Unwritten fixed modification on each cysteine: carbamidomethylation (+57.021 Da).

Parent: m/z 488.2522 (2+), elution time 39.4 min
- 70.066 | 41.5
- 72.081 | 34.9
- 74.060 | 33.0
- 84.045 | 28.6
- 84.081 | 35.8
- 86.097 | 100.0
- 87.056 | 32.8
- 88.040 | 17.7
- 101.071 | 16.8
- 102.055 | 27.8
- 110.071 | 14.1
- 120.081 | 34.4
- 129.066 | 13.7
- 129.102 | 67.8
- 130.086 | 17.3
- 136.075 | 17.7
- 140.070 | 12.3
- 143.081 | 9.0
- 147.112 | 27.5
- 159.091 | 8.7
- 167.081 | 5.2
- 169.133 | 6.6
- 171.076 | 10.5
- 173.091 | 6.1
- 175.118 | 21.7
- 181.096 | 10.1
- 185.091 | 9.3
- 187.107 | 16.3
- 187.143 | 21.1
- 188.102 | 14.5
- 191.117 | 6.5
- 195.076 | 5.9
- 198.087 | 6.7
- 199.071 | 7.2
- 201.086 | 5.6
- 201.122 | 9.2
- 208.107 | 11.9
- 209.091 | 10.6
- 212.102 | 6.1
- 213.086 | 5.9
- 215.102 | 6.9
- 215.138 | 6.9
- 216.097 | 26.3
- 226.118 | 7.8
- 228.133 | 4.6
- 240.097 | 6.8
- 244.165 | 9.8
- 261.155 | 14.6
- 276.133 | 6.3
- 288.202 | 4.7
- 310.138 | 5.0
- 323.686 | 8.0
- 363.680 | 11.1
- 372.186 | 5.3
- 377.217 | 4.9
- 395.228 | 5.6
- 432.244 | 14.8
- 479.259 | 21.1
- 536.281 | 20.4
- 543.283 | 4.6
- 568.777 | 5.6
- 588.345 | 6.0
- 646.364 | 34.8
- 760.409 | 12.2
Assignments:
70.066,immonium P
74.060,immonium T
86.097,immonium L/I
87.056,a(1)
120.081,immonium F
175.118,y(1)
188.102,a(2)
198.087,b(2)-18
199.071,b(2)-17
216.097,b(2)
288.202,y(2)
323.686,y(5)^2
646.364,y(5)
760.409,y(6)
Best candidate: NTNPNFLR
Estimated confidence: strong
Other contenders: none
Modifications: none
Formula: C42H66N14O13
Theoretical neutral mass: 974.4934 Da
Mass error: -3.6 ppm
Cleavages seen: 4 of 7
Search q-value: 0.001
From protein: Myosin-10-like (myh14, A0A671X9Y8)
Position in protein: 730-737
Measured neutral mass: 974.490 Da
Residues whose order the peaks leave open: N1-T2, P4-F6

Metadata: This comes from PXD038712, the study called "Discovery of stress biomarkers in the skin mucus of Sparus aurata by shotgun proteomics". The sample is from Sparus aurata. Sample details: material: skin mucus; treatment: hypoxia. Protease: trypsin. Measurements were performed with Q Exactive as the instrument.